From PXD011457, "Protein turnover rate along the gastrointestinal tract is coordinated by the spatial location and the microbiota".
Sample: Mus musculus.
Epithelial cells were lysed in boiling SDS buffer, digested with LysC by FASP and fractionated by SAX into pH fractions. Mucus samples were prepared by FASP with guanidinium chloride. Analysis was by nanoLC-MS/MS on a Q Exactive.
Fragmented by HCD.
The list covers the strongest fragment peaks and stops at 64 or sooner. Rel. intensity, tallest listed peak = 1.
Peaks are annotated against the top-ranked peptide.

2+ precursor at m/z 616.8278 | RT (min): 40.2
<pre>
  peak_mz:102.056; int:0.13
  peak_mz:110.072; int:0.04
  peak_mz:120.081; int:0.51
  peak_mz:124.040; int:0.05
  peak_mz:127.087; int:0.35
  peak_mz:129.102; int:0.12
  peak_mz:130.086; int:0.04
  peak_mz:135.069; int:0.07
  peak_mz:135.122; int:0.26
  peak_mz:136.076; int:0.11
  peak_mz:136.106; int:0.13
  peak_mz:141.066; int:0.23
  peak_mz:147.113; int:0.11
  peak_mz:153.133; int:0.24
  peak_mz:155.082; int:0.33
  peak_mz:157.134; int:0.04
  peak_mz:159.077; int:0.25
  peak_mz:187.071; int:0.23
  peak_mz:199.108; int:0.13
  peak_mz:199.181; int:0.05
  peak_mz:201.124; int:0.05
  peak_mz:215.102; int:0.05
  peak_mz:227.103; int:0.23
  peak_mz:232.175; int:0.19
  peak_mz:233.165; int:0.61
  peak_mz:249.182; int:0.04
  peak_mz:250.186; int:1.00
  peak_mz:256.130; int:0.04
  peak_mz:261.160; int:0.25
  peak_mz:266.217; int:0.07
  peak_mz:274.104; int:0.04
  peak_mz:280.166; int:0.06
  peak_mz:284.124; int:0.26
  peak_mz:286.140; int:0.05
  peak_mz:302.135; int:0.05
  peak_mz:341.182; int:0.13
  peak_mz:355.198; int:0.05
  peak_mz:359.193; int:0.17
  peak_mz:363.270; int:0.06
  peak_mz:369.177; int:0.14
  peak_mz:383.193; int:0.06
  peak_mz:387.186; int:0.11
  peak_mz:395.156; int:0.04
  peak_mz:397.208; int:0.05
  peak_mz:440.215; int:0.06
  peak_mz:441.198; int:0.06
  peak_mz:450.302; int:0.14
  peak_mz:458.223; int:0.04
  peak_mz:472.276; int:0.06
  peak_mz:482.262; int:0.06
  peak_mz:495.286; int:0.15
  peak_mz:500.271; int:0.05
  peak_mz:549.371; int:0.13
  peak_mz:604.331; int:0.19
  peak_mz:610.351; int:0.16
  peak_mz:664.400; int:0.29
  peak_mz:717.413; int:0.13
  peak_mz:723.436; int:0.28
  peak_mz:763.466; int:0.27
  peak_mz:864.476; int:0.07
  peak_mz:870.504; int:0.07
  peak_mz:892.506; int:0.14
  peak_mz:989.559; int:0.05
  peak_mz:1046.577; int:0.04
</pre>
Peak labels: y1 +K[+6.0201] = 153.133, y2 +P = 250.186, y3 +L = 363.270, y4 +S = 450.302, y5 +V = 549.371, y6 +D = 664.400, y7 +V = 763.466, y8 +E = 892.506, y9 +P = 989.559, y9 2+ = 495.286, y10 +G = 1046.577, b2 +GE = 187.071, y1-H2O = 135.122, y1-NH3 = 136.106, y2-H2O = 232.175, a2 = 159.077, internal-EGP = 284.124, internal-DVS = 302.135, internal-GPEV = 383.193, internal-PEVD = 441.198, immonium E = 102.056
Putative IDs:
  GEGPEVDVSLPK[+6.0201], firm, 99%
Modified residues: a heavy SILAC label on K12
Precursor mass error: +1.5 ppm
Matched intensity: 43%
Protein match: AHNAK nucleoprotein (Ahnak, E9Q616)
Organism: Mus musculus
Residues whose order the peaks leave open: G1-E2